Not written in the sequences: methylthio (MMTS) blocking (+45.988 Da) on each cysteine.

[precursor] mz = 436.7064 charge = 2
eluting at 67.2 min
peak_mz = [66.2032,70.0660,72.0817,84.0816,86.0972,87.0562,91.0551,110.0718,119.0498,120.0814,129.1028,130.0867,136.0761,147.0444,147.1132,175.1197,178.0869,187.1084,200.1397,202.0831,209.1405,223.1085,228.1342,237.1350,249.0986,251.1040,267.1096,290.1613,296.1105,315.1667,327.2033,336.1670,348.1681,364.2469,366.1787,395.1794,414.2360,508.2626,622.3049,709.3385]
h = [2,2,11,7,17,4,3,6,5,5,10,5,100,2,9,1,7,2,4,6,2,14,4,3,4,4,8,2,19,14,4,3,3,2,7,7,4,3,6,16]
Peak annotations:
  72.0817 immonium V
  84.0816 immonium K-NH3
  86.0972 immonium L/I
  87.0562 immonium N
  129.1028 y1-H2O
  130.0867 y1-NH3
  136.0761 immonium Y
  147.1132 y1
  200.1397 internal NL-CO
  202.0831 internal SN
  223.1085 a2
  228.1342 internal NL
  251.1040 b2
  296.1105 y2
  315.1667 internal SNL
  327.2033 internal NLV
  395.1794 y3
  414.2360 internal SNLV
  508.2626 y4
  622.3049 y5
  709.3385 y6
Putative IDs:
- YSNLVCK [probable, 90%]
PTMs: only the fixed ones
Formula: C37H61N9O11S2
Theoretical neutral mass: 871.3932 Da
Precursor error: +5.8 ppm
Neutral mass: 871.398 Da
Stretches of unproven order: none

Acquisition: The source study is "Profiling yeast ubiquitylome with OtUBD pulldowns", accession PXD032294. Source organism: Saccharomyces cerevisiae. The digesting enzyme was trypsin. The instrument in this experiment was Q Exactive.